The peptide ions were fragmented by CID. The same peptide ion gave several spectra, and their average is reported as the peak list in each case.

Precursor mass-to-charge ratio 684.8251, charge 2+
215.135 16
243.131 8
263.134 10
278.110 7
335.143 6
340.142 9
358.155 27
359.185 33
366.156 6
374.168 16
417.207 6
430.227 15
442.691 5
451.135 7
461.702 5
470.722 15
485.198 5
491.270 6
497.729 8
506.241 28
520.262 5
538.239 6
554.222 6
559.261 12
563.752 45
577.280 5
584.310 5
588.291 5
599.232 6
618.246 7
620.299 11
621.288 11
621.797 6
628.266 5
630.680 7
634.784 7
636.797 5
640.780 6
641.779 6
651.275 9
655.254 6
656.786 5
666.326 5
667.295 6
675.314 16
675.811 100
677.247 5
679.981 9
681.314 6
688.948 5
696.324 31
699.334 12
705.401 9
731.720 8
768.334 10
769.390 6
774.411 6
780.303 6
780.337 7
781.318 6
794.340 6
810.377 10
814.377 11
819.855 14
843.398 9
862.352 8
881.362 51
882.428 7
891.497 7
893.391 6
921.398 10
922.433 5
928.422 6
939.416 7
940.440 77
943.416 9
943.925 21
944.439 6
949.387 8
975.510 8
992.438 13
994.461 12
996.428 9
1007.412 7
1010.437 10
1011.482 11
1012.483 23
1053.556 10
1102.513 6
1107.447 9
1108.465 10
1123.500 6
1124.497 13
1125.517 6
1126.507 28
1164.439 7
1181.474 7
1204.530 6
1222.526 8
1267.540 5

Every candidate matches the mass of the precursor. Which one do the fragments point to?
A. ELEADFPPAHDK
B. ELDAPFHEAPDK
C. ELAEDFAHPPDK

Option B. The b and y ions that match come to 5 for A, 18 for B and 7 for C.

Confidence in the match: 99%
What each peak is: 215.135 is a2; 243.131 is b2; 340.142 is b3-H2O; 358.155 is b3; 359.185 is y3; 430.227 is y4; 470.722 is y8 2+; 497.729 is y9-NH3 2+; 506.241 is y9 2+; 559.261 is y5; 563.752 is y10 2+; 620.299 is y11 2+; 675.811 is p-H2O 2+; 696.324 is y6; 810.377 is b7; 843.398 is y7; 921.398 is b8-H2O; 922.433 is y8-H2O; 939.416 is b8; 940.440 is y8; 992.438 is b9-H2O; 994.461 is y9-NH3; 1010.437 is b9; 1011.482 is y9; 1126.507 is y10; 1204.530 is b11-H2O; 1222.526 is b11